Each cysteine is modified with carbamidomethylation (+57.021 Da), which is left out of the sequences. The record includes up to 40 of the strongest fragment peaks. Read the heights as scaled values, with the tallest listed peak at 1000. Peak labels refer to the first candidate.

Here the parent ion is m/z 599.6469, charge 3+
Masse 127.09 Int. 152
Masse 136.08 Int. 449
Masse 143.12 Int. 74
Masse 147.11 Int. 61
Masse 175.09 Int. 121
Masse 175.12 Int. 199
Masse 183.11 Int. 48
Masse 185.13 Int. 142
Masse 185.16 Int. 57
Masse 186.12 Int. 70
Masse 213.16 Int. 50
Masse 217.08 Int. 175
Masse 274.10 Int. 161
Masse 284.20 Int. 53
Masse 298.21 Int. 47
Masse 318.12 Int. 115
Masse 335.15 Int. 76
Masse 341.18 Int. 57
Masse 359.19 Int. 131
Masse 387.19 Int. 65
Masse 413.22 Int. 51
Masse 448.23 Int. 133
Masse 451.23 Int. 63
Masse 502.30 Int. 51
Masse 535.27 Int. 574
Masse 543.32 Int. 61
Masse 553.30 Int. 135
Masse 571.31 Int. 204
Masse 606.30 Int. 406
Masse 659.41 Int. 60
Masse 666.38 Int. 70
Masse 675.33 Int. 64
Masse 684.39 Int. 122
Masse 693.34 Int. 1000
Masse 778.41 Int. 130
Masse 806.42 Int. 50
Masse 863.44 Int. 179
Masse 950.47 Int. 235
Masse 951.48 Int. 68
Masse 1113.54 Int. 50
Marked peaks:
175.12  y1
335.15  y2
448.23  y3
535.27  y4
606.30  y5
693.34  y6
806.42  y7
863.44  y8
950.47  y9
1113.54  y10
217.08  b2
274.10  b3
387.19  b4
571.31  b6
684.39  b7
318.12  y2-NH3
675.33  y6-H2O
553.30  b6-H2O
666.38  b7-H2O
359.19  a4
543.32  a6
185.13  internal-LA
284.20  internal-GIL
298.21  internal-ILA
136.08  imm Y
Possible sequences:
- TDGILALYSGLSASLCR (99%)
Monoisotopic mass: 1795.9138 Da; Precursor error: +2.8 ppm; Explained intensity: 81%; Cleavages seen: 14 of 16; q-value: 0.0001; Source protein: Mitochondrial dicarboxylate carrier (SLC25A10, Q9UBX3); Observed mass: 1795.919 Da; Order taken from the database: T1-D2, L5-A6

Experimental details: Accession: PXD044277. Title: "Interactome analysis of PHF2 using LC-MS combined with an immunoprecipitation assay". Sample source (organism): Homo sapiens. Conditions of this sample: strain: HepG2; material: cells; genotype: overexpression of Flag/SBP-tagged PHF2; extract: streptavidin affinity pull-down; treatment: bait: Flag/SBP-PHF2. Digestion: trypsin. MS/MS on Q Exactive, fragmentation by HCD.